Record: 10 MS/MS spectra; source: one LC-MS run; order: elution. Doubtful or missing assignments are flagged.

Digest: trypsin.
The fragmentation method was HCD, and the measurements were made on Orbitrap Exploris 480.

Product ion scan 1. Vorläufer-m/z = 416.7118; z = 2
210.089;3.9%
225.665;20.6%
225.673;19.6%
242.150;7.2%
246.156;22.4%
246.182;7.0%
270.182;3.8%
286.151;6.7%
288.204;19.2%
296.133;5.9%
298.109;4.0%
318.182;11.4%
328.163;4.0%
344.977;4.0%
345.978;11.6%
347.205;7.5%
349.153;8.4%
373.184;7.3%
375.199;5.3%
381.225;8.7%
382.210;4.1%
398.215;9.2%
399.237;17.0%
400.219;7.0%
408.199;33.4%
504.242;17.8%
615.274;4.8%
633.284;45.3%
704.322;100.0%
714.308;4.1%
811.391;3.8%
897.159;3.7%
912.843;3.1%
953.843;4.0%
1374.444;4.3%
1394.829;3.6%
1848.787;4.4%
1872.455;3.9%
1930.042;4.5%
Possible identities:
1. KAEEEAR 95%
Calculated mass: 831.4086 Da | Error: +0.5 ppm | From protein: Nexilin (NEXN, Q0ZGT2)
Peak identities: y2 246.16; y3 375.20; y4 504.24; y5 633.28; y6 704.32; y5-18 615.27; precursor-17^2 408.20

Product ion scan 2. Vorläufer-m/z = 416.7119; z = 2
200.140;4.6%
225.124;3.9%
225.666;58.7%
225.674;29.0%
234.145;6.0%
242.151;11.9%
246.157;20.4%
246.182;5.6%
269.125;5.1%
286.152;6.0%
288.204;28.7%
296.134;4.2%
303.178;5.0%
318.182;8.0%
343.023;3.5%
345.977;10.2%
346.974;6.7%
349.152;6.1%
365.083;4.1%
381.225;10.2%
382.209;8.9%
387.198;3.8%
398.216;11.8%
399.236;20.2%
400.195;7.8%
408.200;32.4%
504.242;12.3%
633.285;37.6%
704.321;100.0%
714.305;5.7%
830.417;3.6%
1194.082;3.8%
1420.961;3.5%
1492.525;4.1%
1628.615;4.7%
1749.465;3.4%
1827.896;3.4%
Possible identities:
1. KAEEEAR 70%
Peak identities: y2 246.16; y4 504.24; y5 633.29; y6 704.32; b2 200.14; precursor-17^2 408.20

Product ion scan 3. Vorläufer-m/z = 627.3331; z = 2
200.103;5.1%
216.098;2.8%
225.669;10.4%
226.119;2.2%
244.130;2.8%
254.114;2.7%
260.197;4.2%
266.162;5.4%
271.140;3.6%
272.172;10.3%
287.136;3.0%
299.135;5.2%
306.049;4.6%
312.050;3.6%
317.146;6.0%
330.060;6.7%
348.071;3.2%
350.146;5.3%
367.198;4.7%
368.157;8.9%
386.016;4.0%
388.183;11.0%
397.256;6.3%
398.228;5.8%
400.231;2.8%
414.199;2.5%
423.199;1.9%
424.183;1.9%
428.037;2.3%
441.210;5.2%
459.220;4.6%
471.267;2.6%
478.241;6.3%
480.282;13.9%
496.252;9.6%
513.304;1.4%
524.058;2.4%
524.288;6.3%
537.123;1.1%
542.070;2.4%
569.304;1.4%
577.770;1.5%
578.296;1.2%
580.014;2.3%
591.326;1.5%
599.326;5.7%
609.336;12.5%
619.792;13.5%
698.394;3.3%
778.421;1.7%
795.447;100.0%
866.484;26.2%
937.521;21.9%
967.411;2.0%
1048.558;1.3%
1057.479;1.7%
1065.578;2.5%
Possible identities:
1. TSQAAPVQAQPR 99%
Calculated mass: 1252.6524 Da | Error: -0.6 ppm
Peak identities: y2 272.17; y3 400.23; y4 471.27; y5 599.33; y6 698.39; y7 795.45; y7^2 398.23; y8 866.48; y9 937.52; y10 1065.58; b3 317.15; b4 388.18; b5 459.22; y7-17 778.42; y10-17 1048.56; b3-18 299.14; b5-18 441.21; internal QA 200.10; internal SQ 216.10; internal QP 226.12; internal QAA 271.14; internal SQA 287.14

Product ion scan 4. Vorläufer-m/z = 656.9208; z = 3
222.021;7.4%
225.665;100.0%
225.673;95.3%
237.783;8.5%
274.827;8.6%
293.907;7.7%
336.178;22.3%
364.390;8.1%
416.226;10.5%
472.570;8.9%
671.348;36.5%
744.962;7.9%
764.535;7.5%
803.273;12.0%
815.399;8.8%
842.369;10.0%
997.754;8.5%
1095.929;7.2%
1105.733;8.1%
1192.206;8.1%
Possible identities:
1. SGDRS(ph)GYSS(ph)PGSPGTPGSR 20%
2. S(ph)GDRSGYSS(ph)PGSPGTPGSR 15%
3. SGDRS(ph)GYS(ph)SPGSPGTPGSR 5%
4. S(ph)GDRSGYS(ph)SPGSPGTPGSR 5%
Peak identities, assuming the first: y4 416.23; y7 671.35; y7^2 336.18; y9 815.40; b7 803.27

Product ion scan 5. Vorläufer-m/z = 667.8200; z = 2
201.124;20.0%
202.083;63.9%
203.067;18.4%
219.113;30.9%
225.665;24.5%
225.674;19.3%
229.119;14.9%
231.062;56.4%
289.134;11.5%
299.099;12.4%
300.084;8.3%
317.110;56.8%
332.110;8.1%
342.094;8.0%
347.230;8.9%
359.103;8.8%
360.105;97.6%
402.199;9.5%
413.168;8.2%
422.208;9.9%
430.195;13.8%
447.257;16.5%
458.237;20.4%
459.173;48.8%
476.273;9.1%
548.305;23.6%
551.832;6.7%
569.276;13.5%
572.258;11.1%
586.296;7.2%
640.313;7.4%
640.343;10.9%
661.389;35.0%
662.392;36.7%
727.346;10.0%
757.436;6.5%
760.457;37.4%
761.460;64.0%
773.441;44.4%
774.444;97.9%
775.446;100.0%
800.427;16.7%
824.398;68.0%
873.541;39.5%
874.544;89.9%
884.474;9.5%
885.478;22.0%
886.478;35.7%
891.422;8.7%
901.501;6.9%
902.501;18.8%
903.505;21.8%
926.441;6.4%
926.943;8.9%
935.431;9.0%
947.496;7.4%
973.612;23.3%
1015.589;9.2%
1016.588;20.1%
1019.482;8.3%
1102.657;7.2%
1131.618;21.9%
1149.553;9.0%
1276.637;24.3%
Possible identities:
1. GQDSFTIQPGER 75%
Peak identities: y4 458.24; y5 586.30; y7 800.43; y8 947.50; y10 1149.55

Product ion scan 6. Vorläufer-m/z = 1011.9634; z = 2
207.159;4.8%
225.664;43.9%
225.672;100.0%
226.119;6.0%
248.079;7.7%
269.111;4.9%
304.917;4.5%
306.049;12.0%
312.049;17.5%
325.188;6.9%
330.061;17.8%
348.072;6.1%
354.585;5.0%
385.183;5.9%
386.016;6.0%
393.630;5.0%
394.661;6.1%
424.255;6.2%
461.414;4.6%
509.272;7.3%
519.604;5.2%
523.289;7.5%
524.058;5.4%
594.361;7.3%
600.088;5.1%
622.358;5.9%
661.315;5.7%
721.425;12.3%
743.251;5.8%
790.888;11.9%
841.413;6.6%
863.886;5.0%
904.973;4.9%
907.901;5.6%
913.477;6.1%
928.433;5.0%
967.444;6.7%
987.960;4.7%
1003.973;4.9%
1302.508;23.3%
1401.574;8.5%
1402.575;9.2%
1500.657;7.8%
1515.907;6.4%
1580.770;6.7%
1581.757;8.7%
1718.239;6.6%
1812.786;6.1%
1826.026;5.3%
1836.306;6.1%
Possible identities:
1. LPSPQVVGAESEEEDASHAA 90%
Calculated mass: 2021.9178 Da | Error: -2.7 ppm
Peak identities: y4 385.18; y13 1302.51; y14 1401.57; y15 1500.66; y18 1812.79; b5 523.29; b6 622.36; b7 721.43; b19^2 967.44; a6 594.36; y14 iso1 1402.58

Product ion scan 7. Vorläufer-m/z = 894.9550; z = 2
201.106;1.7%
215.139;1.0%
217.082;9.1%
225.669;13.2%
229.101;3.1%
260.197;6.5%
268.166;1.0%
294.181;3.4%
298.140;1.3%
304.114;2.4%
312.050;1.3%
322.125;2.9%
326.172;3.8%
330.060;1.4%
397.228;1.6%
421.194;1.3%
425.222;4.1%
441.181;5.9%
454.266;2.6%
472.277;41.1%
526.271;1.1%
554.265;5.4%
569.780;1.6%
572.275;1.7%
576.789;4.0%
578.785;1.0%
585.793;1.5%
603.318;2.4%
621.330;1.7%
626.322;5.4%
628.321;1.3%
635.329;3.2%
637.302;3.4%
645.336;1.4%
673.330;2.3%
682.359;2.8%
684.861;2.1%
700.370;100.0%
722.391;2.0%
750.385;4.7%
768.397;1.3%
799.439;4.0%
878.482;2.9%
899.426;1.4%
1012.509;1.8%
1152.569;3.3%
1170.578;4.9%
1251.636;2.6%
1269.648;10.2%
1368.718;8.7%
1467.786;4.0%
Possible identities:
1. ITSFSHPEIGTVVVSES 99%
Calculated mass: 1787.8941 Da | Error: +0.7 ppm
Peak identities: y3 322.13; y4 421.19; b2 215.14; b6 673.33; b8 899.43; b9 1012.51; b11 1170.58; b11^2 585.79; b12 1269.65; b12^2 635.33; b13 1368.72; b13^2 684.86; b14 1467.79; y2-18 217.08; y3-18 304.11; b11-18 1152.57; b11-18^2 576.79; b12-18 1251.64; b12-18^2 626.32; a6 645.34

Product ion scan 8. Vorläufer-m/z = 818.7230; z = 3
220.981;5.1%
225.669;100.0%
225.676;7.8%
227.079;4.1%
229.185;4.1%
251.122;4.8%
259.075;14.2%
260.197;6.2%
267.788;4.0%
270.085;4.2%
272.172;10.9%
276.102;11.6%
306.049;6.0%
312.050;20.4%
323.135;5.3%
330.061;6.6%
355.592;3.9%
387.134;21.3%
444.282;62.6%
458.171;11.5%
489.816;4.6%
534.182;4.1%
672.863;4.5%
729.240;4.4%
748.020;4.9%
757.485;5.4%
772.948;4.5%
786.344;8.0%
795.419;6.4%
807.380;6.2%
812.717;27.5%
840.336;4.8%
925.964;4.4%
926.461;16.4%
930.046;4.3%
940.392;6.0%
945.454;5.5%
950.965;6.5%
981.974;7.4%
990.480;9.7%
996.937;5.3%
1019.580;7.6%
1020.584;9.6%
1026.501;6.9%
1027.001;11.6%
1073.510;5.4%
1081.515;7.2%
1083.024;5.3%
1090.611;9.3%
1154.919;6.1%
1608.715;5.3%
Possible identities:
1. QM(ox)QAEC(cam)TFTNHAFDSLIPSLK 90%
Calculated mass: 2453.1355 Da | Error: +4.7 ppm
Peak identities: y2 260.20; y4 444.28; y7 757.49; y9 1019.58; y10 1090.61; y14^2 795.42; y16^2 925.96; y17^2 990.48; b2 276.10; y17-17^2 981.97; y19-17^2 1081.52; b2-17 259.08; b3-17 387.13; b4-17 458.17; b14-18^2 840.34; b16-18^2 940.39; b17-18^2 996.94; precursor-18^3 812.72; y9 iso1 1020.58

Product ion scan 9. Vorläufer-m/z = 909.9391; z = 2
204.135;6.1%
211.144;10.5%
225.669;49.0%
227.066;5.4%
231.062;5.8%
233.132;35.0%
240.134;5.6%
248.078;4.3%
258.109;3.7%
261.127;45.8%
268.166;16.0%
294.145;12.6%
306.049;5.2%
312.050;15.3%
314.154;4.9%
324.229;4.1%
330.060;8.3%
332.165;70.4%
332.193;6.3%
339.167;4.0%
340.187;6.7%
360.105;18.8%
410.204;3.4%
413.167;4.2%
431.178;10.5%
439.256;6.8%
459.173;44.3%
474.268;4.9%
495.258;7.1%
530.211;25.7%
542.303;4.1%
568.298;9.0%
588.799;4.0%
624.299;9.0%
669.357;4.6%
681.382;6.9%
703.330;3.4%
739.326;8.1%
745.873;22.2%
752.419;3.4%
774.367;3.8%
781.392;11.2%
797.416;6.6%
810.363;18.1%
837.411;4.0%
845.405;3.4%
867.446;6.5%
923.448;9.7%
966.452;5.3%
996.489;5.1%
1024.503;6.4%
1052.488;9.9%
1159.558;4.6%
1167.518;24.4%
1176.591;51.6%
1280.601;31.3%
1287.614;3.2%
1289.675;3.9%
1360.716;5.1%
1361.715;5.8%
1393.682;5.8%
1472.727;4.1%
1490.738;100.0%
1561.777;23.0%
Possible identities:
1. (ac)-SDDVALPLEFTDAAANK 99%
Calculated mass: 1817.8683 Da | Error: -2.6 ppm
Peak identities: y3 332.19; y5 474.27; y8 837.41; y9 966.45; y11 1176.59; y11^2 588.80; y12 1289.68; y13 1360.72; b3 360.11; b4 459.17; b5 530.21; y8-18^2 410.20; y11-17 1159.56; b2-18 227.07; a4 431.18; internal DAA 258.11; internal LPL 324.23; internal PLE 340.19; internal PLEFTD 703.33; y13 iso1 1361.72

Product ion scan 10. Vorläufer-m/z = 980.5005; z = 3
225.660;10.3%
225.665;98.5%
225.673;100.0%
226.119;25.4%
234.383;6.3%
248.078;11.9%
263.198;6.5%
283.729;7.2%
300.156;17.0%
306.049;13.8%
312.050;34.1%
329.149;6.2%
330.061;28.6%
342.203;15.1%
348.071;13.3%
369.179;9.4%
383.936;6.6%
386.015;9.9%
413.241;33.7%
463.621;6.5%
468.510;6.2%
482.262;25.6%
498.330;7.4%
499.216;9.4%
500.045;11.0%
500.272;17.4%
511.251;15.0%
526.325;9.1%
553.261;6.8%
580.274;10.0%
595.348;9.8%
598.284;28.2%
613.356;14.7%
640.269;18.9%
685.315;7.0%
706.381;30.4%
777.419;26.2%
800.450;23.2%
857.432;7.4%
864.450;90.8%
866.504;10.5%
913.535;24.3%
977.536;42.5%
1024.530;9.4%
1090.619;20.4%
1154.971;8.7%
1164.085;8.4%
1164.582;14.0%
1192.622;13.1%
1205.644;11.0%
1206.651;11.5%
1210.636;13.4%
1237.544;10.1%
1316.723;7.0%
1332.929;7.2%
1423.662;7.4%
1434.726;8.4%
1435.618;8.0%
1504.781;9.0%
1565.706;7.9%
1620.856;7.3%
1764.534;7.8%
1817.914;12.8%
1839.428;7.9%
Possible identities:
1. IIDALSPQGEVSPQANNDLLSAGM(ox)ELLK 90%
Calculated mass: 2938.4958 Da | Error: -5.5 ppm
Peak identities: y6 706.38; y7 777.42; y8 864.45; y9 977.54; y10 1090.62; y11 1205.64; y14 1504.78; y22^2 1164.09; b3 342.20; b4 413.24; b5 526.33; b6 613.36; b10 1024.53; b12 1210.64; y8-64 800.45; y9-64 913.54; b6-18 595.35; b12-18 1192.62; a5 498.33; internal IDA 300.16; internal PQGEV 511.25; internal PQGEVS 598.28; internal PQANND 640.27; y22^2 iso1 1164.58; y11 iso1 1206.65